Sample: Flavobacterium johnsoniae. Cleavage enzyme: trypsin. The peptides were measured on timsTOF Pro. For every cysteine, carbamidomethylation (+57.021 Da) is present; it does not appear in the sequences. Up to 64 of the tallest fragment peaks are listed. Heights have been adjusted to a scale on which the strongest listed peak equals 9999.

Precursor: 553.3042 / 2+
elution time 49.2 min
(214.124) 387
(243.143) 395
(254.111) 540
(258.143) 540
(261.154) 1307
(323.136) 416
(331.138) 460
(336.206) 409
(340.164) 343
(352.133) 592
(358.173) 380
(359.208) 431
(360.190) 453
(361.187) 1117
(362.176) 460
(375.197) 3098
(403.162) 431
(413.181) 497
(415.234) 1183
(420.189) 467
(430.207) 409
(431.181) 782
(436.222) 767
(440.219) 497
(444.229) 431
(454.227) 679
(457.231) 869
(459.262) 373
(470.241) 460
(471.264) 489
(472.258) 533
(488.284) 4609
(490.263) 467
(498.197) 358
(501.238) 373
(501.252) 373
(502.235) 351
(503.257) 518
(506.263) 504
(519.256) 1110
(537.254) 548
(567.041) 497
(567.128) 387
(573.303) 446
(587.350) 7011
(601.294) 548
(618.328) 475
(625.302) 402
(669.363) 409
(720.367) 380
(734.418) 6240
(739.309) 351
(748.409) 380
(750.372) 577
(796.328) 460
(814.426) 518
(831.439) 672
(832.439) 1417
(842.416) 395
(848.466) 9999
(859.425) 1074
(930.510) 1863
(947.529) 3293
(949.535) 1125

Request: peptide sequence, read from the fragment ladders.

The precursor m/z of 553.3042 at charge 2+ translates to a neutral mass of 1104.594 Da.

Here is the y series, read from the C-terminus and starting from water plus a proton (19.018):
y2 261.154: +242.136 = possibly E + L/I, or K + N (order not shown)
y3 375.197: +114.043 = N
y4 488.284: +113.087 = L/I
y5 587.350: +99.066 = V
y6 734.418: +147.068 = F
y7 848.466: +114.048 = N
y8 947.529: +99.063 = V
MH+ exceeds the last y ion by 158.07, corresponding to possibly A + S, or G + T (order not shown)

Reading the b ions from the N-terminus, with a proton (1.007) as the start:
b 258.143: +257.136 = possibly A + W, or E + K, or R + T (order not shown)
b 519.256: +261.113 = possibly F + N (order not shown)
b 618.328: +99.072 = V

That gives (158.07 Da)VNFVLN(242.136 Da); these steps do not settle the rest. Mass does not tell L from I, so L stands for either.

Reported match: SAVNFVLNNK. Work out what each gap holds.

158.07 = SA (calculated 158.069)
242.136 = NK (calculated 242.138)
Peptide mass: 1104.593 Da (calculated).

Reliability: near certain
Fragment ions:
y2: 261.154
y3: 375.197
y4: 488.284
y5: 587.350
y6: 734.418
y7: 848.466
y8: 947.529
b3: 258.143
b5: 519.256
b6: 618.328
y2-H2O: 243.143
y3-NH3: 358.173
y4-NH3: 471.264
y7-NH3: 831.439
y8-NH3: 930.510
b5-H2O: 501.252
b5-NH3: 502.235
b6-NH3: 601.294
internal VNF: 361.187